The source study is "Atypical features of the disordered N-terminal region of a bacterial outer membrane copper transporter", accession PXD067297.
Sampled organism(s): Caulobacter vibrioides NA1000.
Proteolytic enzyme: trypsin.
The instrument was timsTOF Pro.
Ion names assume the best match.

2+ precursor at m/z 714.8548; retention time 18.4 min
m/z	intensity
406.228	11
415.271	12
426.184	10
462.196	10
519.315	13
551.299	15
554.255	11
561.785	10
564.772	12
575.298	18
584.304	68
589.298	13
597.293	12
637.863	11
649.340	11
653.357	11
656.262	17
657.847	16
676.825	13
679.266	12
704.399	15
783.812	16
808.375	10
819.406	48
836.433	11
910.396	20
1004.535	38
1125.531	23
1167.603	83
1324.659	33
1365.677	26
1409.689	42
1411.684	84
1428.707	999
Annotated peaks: [(406.228, "y4"), (519.315, "y5 +L"), (704.399, "y7 +NA"), (819.406, "y8 +D"), (1004.535, "y9 +K(cam)"), (1167.603, "y10 +Y"), (584.304, "y10++"), (657.847, "y11++ +F"), (910.396, "b7"), (575.298, "y10-H2O++"), (554.255, "b9-NH3++"), (1428.707, "precursor")]
Peptide matches:
  NFYK(cam)DNALTTGK (0.85)
Theoretical neutral mass: 1427.7045 Da
Precursor mass error: -6.6 ppm
Matched intensity: 76%
Source protein: Poly(3-hydroxyalkanoate) polymerase (CCNA_01444, A0A0H3C9D4)
Residues: 526-537
Protein's organism: Caulobacter vibrioides
Measured neutral mass: 1427.695 Da
Residues the ladder does not order: N6-A7, T9-K12